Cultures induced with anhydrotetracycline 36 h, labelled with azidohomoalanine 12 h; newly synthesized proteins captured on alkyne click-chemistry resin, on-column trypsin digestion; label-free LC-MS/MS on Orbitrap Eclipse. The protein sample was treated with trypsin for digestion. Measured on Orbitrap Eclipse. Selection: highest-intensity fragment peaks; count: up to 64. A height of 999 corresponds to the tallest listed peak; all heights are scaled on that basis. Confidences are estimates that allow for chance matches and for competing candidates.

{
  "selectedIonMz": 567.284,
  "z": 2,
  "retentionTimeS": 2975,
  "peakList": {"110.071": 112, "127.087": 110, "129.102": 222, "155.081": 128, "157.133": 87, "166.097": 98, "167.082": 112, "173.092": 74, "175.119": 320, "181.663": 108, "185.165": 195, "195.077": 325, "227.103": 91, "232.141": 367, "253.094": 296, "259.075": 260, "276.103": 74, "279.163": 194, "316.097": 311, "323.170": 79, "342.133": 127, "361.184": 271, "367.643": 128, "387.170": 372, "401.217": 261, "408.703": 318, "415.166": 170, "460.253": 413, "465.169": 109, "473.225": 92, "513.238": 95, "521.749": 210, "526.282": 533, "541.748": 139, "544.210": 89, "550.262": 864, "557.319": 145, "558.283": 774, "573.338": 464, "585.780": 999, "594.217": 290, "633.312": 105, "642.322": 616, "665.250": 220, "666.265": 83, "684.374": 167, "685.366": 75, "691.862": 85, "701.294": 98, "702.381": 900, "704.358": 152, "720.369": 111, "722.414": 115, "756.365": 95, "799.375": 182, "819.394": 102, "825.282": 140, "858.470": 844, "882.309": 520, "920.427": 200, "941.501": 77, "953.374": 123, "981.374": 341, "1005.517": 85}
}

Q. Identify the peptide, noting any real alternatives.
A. QM[Oxidation]GVELVEGR (99%)

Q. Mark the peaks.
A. y6 702.381, y8 858.470, parent-H2O++ 558.283, y5 573.338, y4 460.253, y2 232.141, y1 175.119, b3-NH3 316.097, y3 361.184, b2-NH3 259.075, b4-NH3 415.166, y6-H2O 684.374, b7-NH3 756.365, b5-NH3 544.210, y9 1005.517, b2 276.103
Another precursor seems to contribute: DHPDEAC[Carbamidomethyl]GVLAGPEGSDRPER, charge 4, m/z 566.76; its peaks: b2 253.094, y3 401.217, y4 557.319, b5 594.217, b7 825.282, b8 882.309, b9 981.374